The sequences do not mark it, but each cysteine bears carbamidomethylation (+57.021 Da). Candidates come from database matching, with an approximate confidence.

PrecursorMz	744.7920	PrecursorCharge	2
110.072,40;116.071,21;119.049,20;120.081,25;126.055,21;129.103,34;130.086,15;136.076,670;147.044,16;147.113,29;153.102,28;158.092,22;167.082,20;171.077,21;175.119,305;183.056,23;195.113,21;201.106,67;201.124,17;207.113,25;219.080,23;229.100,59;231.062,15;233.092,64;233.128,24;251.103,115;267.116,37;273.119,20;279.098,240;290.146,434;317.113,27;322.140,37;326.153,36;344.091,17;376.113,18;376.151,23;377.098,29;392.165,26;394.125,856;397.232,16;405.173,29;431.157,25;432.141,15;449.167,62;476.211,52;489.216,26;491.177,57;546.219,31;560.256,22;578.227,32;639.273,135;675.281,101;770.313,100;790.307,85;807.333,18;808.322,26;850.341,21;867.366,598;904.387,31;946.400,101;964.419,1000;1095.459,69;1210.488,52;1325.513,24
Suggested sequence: YDDMPPMYADDR [near certain]
PTMs: none; Share of listed intensity explained: 84%; Bonds covered: 11 of 11; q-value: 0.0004; From protein: RNA-binding protein 4.1 isoform X1 (LOC118275408, A0A2H1V535); Protein's organism: Spodoptera frugiperda; Observed mass: 1487.569 Da; Stretches of unproven order: none
Labelled peaks: 175.119 -> y1; 290.146 -> y2; 405.173 -> y3; 476.211 -> y4; 639.273 -> y5; 770.313 -> y6; 867.366 -> y7; 964.419 -> y8; 1095.459 -> y9; 1210.488 -> y10; 1325.513 -> y11; 279.098 -> b2; 394.125 -> b3; 158.092 -> y1-17; 273.119 -> y2-17; 850.341 -> y7-17; 946.400 -> y8-18; 376.113 -> b3-18; 251.103 -> a2; 195.113 -> int PP; 201.106 -> int MP-28; 229.100 -> int MP; 231.062 -> int DD; 326.153 -> int MPP; 392.165 -> int PMY; 489.216 -> int PPMY; 560.256 -> int PPMYA; 578.227 -> int PMYAD; 675.281 -> int PPMYAD; 136.076 -> Y immonium

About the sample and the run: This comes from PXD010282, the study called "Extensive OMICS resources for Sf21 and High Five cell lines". Species in the dataset: Spodoptera frugiperda and Trichoplusia ni. Conditions of this sample: strain: Sf21; material: cells; extract: tryptic peptides, high pH reversed-phase prefractionated; method: MaxQuant Andromeda peak list, HCD FTMS. The protein sample was treated with trypsin for digestion. Where isotope peaks gave a fragment's charge, it was converted to its singly charged m/z.